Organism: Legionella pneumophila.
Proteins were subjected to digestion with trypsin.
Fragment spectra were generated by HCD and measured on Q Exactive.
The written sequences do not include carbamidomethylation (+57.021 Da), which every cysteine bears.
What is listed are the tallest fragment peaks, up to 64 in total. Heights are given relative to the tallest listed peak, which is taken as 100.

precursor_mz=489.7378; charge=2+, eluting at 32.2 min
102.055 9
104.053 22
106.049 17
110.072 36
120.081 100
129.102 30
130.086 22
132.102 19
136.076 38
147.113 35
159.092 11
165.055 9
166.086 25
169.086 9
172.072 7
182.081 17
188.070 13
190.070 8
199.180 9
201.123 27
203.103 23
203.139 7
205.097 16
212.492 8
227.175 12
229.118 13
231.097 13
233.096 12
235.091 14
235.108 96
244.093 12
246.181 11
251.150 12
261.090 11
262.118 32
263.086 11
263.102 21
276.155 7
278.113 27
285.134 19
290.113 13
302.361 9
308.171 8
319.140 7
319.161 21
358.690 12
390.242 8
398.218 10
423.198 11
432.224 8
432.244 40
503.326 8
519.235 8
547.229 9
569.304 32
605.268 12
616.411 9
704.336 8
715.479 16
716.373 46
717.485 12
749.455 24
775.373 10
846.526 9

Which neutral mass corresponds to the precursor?
Applying (m/z − 1.00728) × 2 yields 977.461 Da.

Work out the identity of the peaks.
110.072: immonium H; 120.081: immonium F; 129.102: y1-H2O; 130.086: y1-NH3; 147.113: y1; 235.108: a2; 251.150: internal HL; 263.102: b2; 285.134: internal FH; 308.171: internal HLG; 319.161: y3; 358.690: y6++; 398.218: internal FHL; 423.198: internal HLGD; 432.224: y7++; 432.244: y4; 519.235: a4; 547.229: b4; 569.304: y5; 716.373: y6

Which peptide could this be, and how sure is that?
DFFHLGDK
Conf.: 99%

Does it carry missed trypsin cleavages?
No missed cleavages.

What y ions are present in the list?
y1, y3, y4, y5, y6 and y7.